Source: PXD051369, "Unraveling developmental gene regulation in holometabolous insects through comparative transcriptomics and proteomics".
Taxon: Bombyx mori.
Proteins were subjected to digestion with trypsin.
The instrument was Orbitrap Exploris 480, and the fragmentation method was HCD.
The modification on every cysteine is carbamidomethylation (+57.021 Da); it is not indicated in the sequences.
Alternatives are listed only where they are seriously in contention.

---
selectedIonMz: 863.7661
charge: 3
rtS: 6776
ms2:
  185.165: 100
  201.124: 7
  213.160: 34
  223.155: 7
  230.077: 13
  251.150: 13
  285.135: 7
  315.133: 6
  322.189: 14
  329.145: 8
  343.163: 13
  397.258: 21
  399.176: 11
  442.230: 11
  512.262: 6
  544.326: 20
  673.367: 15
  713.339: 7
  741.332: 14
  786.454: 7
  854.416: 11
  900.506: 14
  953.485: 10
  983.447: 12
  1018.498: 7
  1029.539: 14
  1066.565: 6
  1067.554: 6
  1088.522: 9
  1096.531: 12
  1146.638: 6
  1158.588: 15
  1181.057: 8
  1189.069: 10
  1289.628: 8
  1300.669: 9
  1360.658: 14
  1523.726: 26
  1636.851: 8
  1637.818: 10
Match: IVNDIFNHIYAMEENLEFHIK (prob. 0.99)
PTMs: none
Chemical formula: C119H177N29O34S
Theoretical neutral mass: 2588.2733 Da
Precursor error: +1.2 ppm
Matched intensity: 76%
Source protein: Kinesin-like protein (100144600, A1E129)
Taxon: Bombyx mori
Matched peaks:
| m/z | ion |
|---|---|
| 185.17 | a2 |
| 213.16 | b2 |
| 223.16 | HI-CO internal |
| 230.08 | ND internal |
| 251.15 | HI internal |
| 285.14 | FH internal |
| 329.15 | VND internal |
| 343.16 | NDI internal |
| 397.26 | y3 |
| 399.18 | FNH internal |
| 442.23 | b4 |
| 512.26 | IFNH internal |
| 544.33 | y4 |
| 673.37 | y5 |
| 786.45 | y6 |
| 900.51 | y7 |
| 953.49 | b8 |
| 1029.54 | y8 |
| 1066.57 | b9 |
| 1088.52 | b18-NH3++ |
| 1158.59 | y9 |
| 1189.07 | y19++ |
| 1289.63 | y10 |
| 1300.67 | b11 |
| 1360.66 | y11 |
| 1523.73 | y12 |